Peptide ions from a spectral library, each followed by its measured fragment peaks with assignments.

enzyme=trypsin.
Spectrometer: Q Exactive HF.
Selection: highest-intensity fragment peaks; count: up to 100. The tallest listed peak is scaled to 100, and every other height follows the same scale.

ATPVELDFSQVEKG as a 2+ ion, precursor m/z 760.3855
100.08	11
102.05	4 (imm(E))
105.07	10
110.06	4
115.09	4
120.08	10 (imm(F))
127.09	5
129.10	42
136.07	11
145.10	18 (a2)
147.11	5
155.08	6 (b2-H2O)
169.13	100
169.15	6
173.09	11 (b2)
175.12	8
181.06	9
183.15	3
187.11	3 (y2-NH3)
192.07	9
197.13	58
199.07	5
201.10	4
201.12	5
204.13	32 (y2)
211.14	3
216.10	27
224.04	14
225.12	3
226.15	3
229.10	3
229.12	5
239.09	3
240.13	19
244.16	5
252.13	13 (b3-H2O)
298.17	7 (internal TPV)
299.06	6
300.82	4
315.16	12 (y3-H2O)
319.20	5
324.23	4
326.17	45 (internal PVE)
333.18	14 (y3)
340.15	4
346.17	3
363.16	4
369.21	5 (b4)
397.21	5
411.25	3
412.26	4
432.24	14 (y4)
439.25	13 (internal PVEL)
444.20	3
455.27	5
460.18	4
462.23	5 (internal FSQV)
478.19	4 (internal DFSQ)
480.24	6 (b5-H2O)
536.27	4
550.30	4
554.28	15 (internal PVELD)
560.30	7 (y5)
573.26	4
577.26	5
591.27	6
593.32	3 (b6-H2O)
625.46	4
647.33	17 (y6)
665.84	4
674.21	4
674.34	24 (y12++)
690.34	4
701.34	6
702.33	3
742.37	5
794.40	19 (y7)
795.39	5
801.36	4
819.38	8
872.53	13
873.52	15
909.43	31 (y8)
910.42	9
916.44	6
917.42	3
948.43	3
1015.49	8
1022.51	32 (y9)
1100.59	6
1101.61	11
1123.63	3
1133.53	9 (y10-H2O)
1144.53	4
1151.28	5
1151.55	60 (y10)
1250.62	17 (y11)
1302.66	5
1347.68	14 (y12)
1348.65	8
How sure: secure

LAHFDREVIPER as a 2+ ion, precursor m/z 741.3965
110.07	19 (imm(H))
112.09	3 (imm(R-NH3))
116.07	2
129.10	7
131.07	2
136.07	2
141.07	4
147.11	3
149.04	6
149.08	2
158.09	3 (y1-NH3)
167.05	7
174.06	7
175.12	51 (y1)
185.16	4
192.07	40
199.11	2
201.12	2
209.10	2
210.02	5
210.76	6
210.78	3
221.08	4
224.04	100
226.04	3
226.12	2
227.10	6
228.11	2
228.13	9
239.09	5
244.13	2
269.12	3
279.08	3
281.05	4
285.13	2
299.06	23
322.19	13 (b3)
328.19	5
341.18	3
344.98	5
347.04	9
349.09	3
355.07	4
359.03	12
366.12	4
384.19	21 (y3-NH3)
401.21	16 (y3)
415.04	5
418.08	3
435.22	2 (b7++)
439.73	4
441.26	3
449.76	20 (y7++)
458.74	2
483.07	4
484.75	4 (b8++)
514.29	4 (y4)
516.26	4
516.76	4
518.79	2
584.28	7 (b5)
613.36	5 (y5)
640.82	12 (y10-NH3++)
649.33	5 (y10++)
662.33	2
687.34	2
708.12	4
711.37	3
720.39	4
723.35	3 (b6-NH3)
723.87	3
724.39	8 (y6-H2O)
725.38	2 (y6-NH3)
732.39	6 (precursor-H2O++)
732.88	11 (precursor-NH3++)
733.39	12 (precursor-NH3++ M+1)
811.42	3
812.42	3
869.42	3 (b7)
880.43	2
881.48	3 (y7-NH3)
897.45	3
898.50	6 (y7)
951.46	2 (b8-NH3)
968.49	6 (b8)
996.52	6 (y8-NH3)
997.50	3
1052.57	2
1053.57	10
1064.55	2 (b9-NH3)
1081.57	15 (b9)
1140.61	7
1141.59	3
1143.57	9 (y9-NH3)
1253.67	3
1271.60	3
1279.69	4
1280.67	5
1307.67	13 (b11)
1325.69	3
How sure: secure

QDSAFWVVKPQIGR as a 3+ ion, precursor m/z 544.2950
101.07	10 (a1)
104.02	5
110.07	7
113.07	5
115.09	4
120.08	44 (imm(F))
129.07	10
129.10	90
130.06	9
130.09	9
131.08	17
136.08	92
147.11	15
155.08	17
159.08	14
159.09	30 (imm(W))
166.98	9
169.13	8
171.11	7
171.15	10
175.09	9
175.12	19 (y1)
181.06	8
183.15	6
186.13	4
197.13	5
198.09	5
199.14	5
217.13	9
223.11	14
224.04	43
226.12	10
227.07	7 (b2-NH3)
228.17	9
231.11	6
233.09	5
237.12	5
241.13	6
242.19	5
244.09	7 (b2)
247.11	47
249.16	5
258.16	19
260.20	7
261.09	7
262.14	7
277.16	6 (y5-NH3++)
284.12	13
285.67	12 (y5++)
286.15	11
296.08	6
300.82	5
302.15	8
304.13	6
306.15	5
314.10	12 (b3-NH3)
334.15	15
339.13	10
340.16	7
345.22	5 (y3)
349.72	13 (y6++)
362.13	5
367.12	9
385.13	13 (b4-NH3)
397.18	5
406.22	5
407.27	9
408.16	11
447.19	12
448.79	11 (y8++)
473.28	5 (y4)
500.32	5
509.21	9
527.26	10
529.30	27
531.22	14 (b5-H2O)
536.30	10
541.82	13 (y9++)
570.33	100 (y5)
572.34	5
641.30	8
643.28	5
654.41	12
666.36	5
667.34	12
698.43	34 (y6)
717.29	11
743.44	4
767.41	8
768.39	22
797.50	40 (y7)
802.44	6
803.44	19
805.44	7
811.43	8
816.36	10 (b7-H2O)
896.56	15 (y8)
931.45	13
991.49	13
1082.63	5
How sure: secure